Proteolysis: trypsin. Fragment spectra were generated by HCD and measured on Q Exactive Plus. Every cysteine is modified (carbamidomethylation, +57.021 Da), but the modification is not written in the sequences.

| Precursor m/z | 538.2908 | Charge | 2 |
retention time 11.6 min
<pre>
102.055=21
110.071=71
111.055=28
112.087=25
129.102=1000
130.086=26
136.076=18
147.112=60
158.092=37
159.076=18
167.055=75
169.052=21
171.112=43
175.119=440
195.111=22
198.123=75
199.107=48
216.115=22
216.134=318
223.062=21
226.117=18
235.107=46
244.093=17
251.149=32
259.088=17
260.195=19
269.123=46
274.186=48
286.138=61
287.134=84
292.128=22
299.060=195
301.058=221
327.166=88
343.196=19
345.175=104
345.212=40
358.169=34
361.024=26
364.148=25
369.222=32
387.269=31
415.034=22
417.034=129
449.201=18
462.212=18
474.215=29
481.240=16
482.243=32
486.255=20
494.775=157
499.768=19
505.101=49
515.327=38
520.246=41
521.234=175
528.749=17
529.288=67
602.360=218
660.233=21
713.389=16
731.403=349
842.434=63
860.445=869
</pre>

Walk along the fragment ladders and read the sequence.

The precursor ion (m/z 538.2908, charge 2+) has a neutral mass of 1074.567 Da.

Start at 19.018 (water plus a proton) and follow the y series from the C-terminus:
y1 175.119: +156.101 = R
y2 274.186: +99.067 = V
y3 387.269: +113.083 = L/I
y4 515.327: +128.058 = Q
y5 602.360: +87.033 = S
y6 731.403: +129.043 = E
y7 860.445: +129.042 = E
MH+ exceeds the last y ion by 215.13, corresponding to a gap (could be K + S, in either order)

From the N-terminus, the b series, with one proton (1.007) as its origin:
b2 216.134: +215.127 = a gap (could be K + S, in either order)
b3 345.175: +129.041 = E
b4 474.215: +129.040 = E

That gives <gap 215.127>EESQLVR; these steps do not settle the rest. L stands for leucine or isoleucine, which have the same mass.

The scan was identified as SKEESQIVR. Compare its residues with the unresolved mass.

215.127 = SK (calculated 215.127)
Its calculated mass is 1074.567 Da, and the precursor gives 1074.567.

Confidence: firm, 99%
Fragment annotation:
Imm-E 102.055
Imm-R-NH3 112.087
y(1)-NH3 158.092
y(1) 175.119
b(2)-H2O 198.123
b(2)-NH3 199.107
b(2) 216.134
y(2) 274.186
b(3)-H2O 327.166
b(3) 345.175
y(3) 387.269
b(4) 474.215
y(8)-NH3++ 486.255
y(8)++ 494.775
y(4) 515.327
precursor-H2O++ 529.288
y(5) 602.360
y(6)-H2O 713.389
y(6) 731.403
y(7)-H2O 842.434
y(7) 860.445